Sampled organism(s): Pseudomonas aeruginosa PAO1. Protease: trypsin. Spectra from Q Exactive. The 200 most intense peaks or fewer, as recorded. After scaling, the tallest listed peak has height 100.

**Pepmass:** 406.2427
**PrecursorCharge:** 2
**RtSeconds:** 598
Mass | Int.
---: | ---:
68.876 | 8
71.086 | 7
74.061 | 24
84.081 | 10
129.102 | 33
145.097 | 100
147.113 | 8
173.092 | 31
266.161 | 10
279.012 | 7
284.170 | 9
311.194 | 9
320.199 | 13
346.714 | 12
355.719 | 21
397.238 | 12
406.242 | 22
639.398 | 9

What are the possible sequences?
TAGGLKHK
Confidence: 0.99
Competing matches: nothing close

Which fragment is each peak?
| m/z | ion |
|---|---|
| 145.097 | a2+ |
| 129.102 | y1-H2O+ |
| 173.092 | b2+ |
| 74.061 | a1+ |
| 406.242 | p++ |
| 355.719 | y7++ |
| 320.199 | y6++ |
| 397.238 | p-H2O++ |
| 266.161 | y2-H2O+ |
| 84.081 | imm K-NH3 |
| 639.398 | y6+ |
| 284.170 | y2+ |
| 147.113 | y1+ |

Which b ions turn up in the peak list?
b2.

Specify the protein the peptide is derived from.
Large ribosomal subunit protein bL35 (rpmI, Q9I0A1), residues 17 to 24.

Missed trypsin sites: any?
Missed after K6; count 1.

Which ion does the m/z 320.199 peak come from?
mz=320.199; ion=y6++; description=the last 6 residues (GGLKHK), charge 2+